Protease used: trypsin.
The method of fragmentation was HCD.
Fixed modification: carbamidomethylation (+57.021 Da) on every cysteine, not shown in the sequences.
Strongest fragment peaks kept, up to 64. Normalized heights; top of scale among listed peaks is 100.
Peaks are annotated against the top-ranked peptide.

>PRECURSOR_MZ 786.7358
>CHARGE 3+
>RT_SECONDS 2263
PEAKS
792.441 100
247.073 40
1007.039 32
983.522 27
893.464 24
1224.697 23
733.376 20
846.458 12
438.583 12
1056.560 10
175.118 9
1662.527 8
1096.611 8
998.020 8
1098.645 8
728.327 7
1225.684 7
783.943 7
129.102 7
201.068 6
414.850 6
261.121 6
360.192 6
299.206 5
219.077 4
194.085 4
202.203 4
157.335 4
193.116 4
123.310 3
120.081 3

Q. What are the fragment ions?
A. {"175.118": "y1 +R", "733.376": "y6", "846.458": "y7 +L", "983.522": "y8 +H", "1096.611": "y9 +I", "1224.697": "y10 +K", "792.441": "y13++ +PYV", "893.464": "y15++ +SD", "1007.039": "y18++ +GGL", "1056.560": "y19++ +V", "247.073": "b2 +MD", "998.020": "y18-H2O++", "219.077": "a2", "261.121": "internal PY", "360.192": "internal PYV"}

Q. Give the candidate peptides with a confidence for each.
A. MDVGGLSDPYVKIHLMQNGKR [99%]

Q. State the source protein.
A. Synaptotagmin-1 (SYT1, P21579), residues 303 to 323; the same sequence is also encoded elsewhere (other genes: 1).